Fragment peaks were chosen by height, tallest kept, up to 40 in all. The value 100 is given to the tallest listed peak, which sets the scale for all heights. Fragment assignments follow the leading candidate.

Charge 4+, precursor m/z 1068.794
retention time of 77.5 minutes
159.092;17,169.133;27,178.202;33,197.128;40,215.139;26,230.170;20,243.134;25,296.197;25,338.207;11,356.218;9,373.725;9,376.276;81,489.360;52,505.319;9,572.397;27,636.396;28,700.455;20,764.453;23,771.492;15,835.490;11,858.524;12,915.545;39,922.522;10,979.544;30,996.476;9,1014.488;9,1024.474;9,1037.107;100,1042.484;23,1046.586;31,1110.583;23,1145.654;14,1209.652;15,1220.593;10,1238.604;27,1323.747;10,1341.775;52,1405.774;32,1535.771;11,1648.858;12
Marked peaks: [(376.276, "y(1) +K[TMT6plex]"), (489.360, "y(2) +I"), (636.396, "y(3) +M[Oxidation]"), (764.453, "y(4) +Q"), (835.490, "y(5) +A"), (922.522, "y(6) +S"), (979.544, "y(7) +G"), (1110.583, "y(8) +M"), (1209.652, "y(9) +V"), (1405.774, "y(11) +PV"), (243.134, "b(2) +EL"), (356.218, "b(3) +L"), (1042.484, "b(9)"), (1238.604, "b(11) +PV"), (1535.771, "b(14) +PSI"), (1648.858, "b(15) +I"), (572.397, "y(3)-CH4SO"), (700.455, "y(4)-CH4SO"), (771.492, "y(5)-CH4SO"), (858.524, "y(6)-CH4SO"), (915.545, "y(7)-CH4SO"), (1046.586, "y(8)-CH4SO"), (1145.654, "y(9)-CH4SO"), (1341.775, "y(11)-CH4SO"), (338.207, "b(3)-H2O"), (1024.474, "b(9)-H2O"), (1220.593, "b(11)-H2O"), (215.139, "a(2)"), (1014.488, "a(9)"), (169.133, "internal-PV-CO"), (197.128, "internal-PV"), (296.197, "internal-PVV"), (159.092, "imm W"), (230.170, "tag ion")]
Proposed sequence: ELLASEDFHPVPSIIGVNNDEFGWSIPVVMGSAQM[Oxidation]IK[TMT6plex] (confidence 0.90)
From protein: Acylcarnitine hydrolase (Ces2c, Q91WG0) | Residues: 327-363 | Precursor neutral mass: 4271.147 Da | Order taken from the database: E1-L2, A4-H9, P10-V11, P12-I14, G16-I26, P27-V28

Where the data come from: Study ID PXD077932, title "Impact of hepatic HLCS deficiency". Species sampled: Mus musculus. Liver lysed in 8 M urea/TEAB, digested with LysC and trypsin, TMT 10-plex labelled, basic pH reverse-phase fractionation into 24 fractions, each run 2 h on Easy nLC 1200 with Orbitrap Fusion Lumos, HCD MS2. Proteolysis was carried out with trypsin. The spectra come from Orbitrap Fusion Lumos, and fragmentation was by HCD.